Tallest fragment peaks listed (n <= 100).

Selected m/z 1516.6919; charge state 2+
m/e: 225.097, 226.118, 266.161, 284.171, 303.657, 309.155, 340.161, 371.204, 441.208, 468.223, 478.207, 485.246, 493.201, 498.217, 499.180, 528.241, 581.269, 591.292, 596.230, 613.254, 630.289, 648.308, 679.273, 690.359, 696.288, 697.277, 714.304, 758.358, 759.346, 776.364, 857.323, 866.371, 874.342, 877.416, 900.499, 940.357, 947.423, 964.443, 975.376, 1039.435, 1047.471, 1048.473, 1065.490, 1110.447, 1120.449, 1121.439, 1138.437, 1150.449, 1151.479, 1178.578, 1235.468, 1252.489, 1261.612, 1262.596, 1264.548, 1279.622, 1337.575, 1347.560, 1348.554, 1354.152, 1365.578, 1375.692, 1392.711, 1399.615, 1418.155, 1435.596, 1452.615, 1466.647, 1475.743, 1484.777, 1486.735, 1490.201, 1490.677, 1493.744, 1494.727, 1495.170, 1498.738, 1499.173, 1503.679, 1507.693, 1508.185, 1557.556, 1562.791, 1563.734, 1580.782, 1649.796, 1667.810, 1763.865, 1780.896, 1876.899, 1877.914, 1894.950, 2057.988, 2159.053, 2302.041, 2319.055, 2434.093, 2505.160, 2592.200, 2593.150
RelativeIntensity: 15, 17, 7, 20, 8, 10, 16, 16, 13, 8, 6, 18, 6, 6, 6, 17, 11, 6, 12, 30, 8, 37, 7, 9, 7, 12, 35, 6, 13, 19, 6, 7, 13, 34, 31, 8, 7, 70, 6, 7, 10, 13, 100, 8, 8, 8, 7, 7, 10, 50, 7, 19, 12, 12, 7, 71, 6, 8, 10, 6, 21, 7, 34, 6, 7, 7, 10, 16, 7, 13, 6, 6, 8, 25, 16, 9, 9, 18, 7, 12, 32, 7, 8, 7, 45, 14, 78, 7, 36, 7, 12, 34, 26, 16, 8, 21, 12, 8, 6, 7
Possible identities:
1. TPQNSADC[Carbamidomethyl]TYNLSSTLTLTSTQYNSHK	high
Chemical formula: C126H198N36O49S
Precursor mass error: -4.5 ppm
Explained intensity: 81%
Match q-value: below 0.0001
Fragment matches: [(1065.49, "y9"), (1667.81, "y15"), (1279.62, "y11"), (964.44, "y8"), (1178.58, "y10"), (1580.78, "y14"), (648.31, "y5"), (1780.90, "y16"), (714.30, "b7"), (1894.95, "y17"), (877.42, "y7"), (1392.71, "y12"), (1508.19, "parent-NH3(2+)"), (613.25, "internal PQNSAD"), (2057.99, "y18"), (1493.74, "y13"), (2319.06, "y20"), (1365.58, "b12"), (284.17, "y2"), (1252.49, "b11"), (776.36, "y6"), (485.25, "y4"), (226.12, "internal PQ"), (528.24, "b5"), (371.20, "y3"), (340.16, "internal PQN"), (2159.05, "y19"), (225.10, "internal SH"), (1649.80, "y15-H2O"), (759.35, "y6-NH3"), (441.21, "b4"), (874.34, "b8"), (1048.47, "y9-NH3"), (1261.61, "y11-H2O"), (2434.09, "y21"), (1877.91, "y17-NH3"), (697.28, "b7-NH3"), (1262.60, "y11-NH3"), (1507.69, "parent-H2O(2+)"), (581.27, "b6-H2O"), (1452.62, "b13"), (309.16, "b3-H2O"), (1047.47, "y9-H2O"), (1348.55, "b12-NH3"), (2505.16, "y22"), (1110.45, "a10"), (630.29, "y5-H2O"), (1347.56, "b12-H2O"), (1120.45, "b10-H2O"), (2302.04, "y20-NH3"), (1562.79, "y14-H2O"), (468.22, "y4-NH3"), (947.42, "y8-NH3"), (1235.47, "b11-NH3"), (1475.74, "y13-H2O"), (1763.87, "y16-NH3"), (1138.44, "b10"), (696.29, "b7-H2O"), (1563.73, "y14-NH3"), (1375.69, "y12-NH3"), (1435.60, "b13-NH3"), (266.16, "y2-H2O"), (975.38, "b9"), (2592.20, "y23"), (493.20, "internal QYNS"), (1337.58, "a12"), (758.36, "y6-H2O")]

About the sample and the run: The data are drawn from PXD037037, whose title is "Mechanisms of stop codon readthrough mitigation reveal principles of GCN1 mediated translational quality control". Species listed for the study: Caenorhabditis elegans and Homo sapiens. The protein sample was treated with trypsin for digestion. Instrument: Q Exactive HF, HCD.